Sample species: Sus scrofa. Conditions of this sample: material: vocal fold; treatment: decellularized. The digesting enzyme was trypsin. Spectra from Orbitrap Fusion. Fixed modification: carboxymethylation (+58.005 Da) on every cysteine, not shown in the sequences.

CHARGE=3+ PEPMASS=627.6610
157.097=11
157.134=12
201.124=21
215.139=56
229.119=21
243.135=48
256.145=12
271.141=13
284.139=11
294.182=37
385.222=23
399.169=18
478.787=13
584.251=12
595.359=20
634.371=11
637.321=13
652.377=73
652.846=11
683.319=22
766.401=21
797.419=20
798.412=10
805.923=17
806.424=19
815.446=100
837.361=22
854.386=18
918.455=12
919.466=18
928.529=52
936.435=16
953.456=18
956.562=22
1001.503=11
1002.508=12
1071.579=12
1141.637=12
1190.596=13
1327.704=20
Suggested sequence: VGNPWDANVLYGPLHTK
ID confidence: near certain
Modified residues: none; Formula: C87H129N23O24; Theoretical neutral mass: 1879.9581 Da; Bond coverage: 10 of 16; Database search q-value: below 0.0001
Assigned peaks:
385.22  y3
595.36  y5
652.38  y6
815.45  y7
928.53  y8
1141.64  y10
1327.70  y12
805.92  y14++
157.10  b2
271.14  b3
854.39  b8
953.46  b9
634.37  y6-H2O
798.41  y7-NH3
837.36  b8-NH3
936.44  b9-NH3
256.15  internal PW-CO
284.14  internal PW
399.17  internal PWD
584.25  internal PWDAN
683.32  internal PWDANV
806.42  y14++ isotope